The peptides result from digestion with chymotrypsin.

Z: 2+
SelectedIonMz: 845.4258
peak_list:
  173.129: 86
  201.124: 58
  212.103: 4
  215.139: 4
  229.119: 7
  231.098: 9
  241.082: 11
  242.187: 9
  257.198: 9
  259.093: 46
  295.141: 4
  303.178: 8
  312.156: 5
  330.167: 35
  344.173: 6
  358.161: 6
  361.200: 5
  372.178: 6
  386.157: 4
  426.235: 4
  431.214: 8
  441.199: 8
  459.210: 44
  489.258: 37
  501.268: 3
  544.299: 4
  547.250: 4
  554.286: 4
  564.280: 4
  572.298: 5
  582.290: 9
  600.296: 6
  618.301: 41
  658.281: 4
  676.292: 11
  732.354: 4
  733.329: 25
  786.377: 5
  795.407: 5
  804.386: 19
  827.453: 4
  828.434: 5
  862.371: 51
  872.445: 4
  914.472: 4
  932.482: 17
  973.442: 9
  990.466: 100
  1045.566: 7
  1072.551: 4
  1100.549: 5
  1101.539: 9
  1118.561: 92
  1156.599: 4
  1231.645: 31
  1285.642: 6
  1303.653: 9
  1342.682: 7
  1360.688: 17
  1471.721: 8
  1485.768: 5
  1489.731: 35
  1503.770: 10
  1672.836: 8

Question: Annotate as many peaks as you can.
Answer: 361.200 is y2, 489.258 is y3, 618.301 is y4, 733.329 is y5, 862.371 is y6, 990.466 is y7, 1118.561 is y8, 1231.645 is y9, 1360.688 is y10, 1489.731 is y11, 201.124 is b2, 330.167 is b3, 459.210 is b4, 572.298 is b5, 1072.551 is b9, 1485.768 is b12, 344.173 is y2-NH3, 600.296 is y4-H2O, 973.442 is y7-NH3, 1100.549 is y8-H2O, 1101.539 is y8-NH3, 1342.682 is y10-H2O, 1471.721 is y11-H2O, 312.156 is b3-H2O, 441.199 is b4-H2O, 554.286 is b5-H2O, 173.129 is a2, 431.214 is a4, 544.299 is a5, 229.119 is internal VE, 231.098 is internal EE-CO, 241.082 is internal EE-H2O, 242.187 is internal IK, 257.198 is internal KK, 259.093 is internal EE, 358.161 is internal VEE, 372.178 is internal EEI, 501.268 is internal KKED

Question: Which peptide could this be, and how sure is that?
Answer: TVEEIKKEDEQRW (prob. 0.99)

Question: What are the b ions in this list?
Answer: b2, b3, b4, b5, b9 and b12.

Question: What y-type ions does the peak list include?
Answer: y2, y3, y4, y5, y6, y7, y8, y9, y10 and y11.

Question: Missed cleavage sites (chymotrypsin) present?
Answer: Count: 0.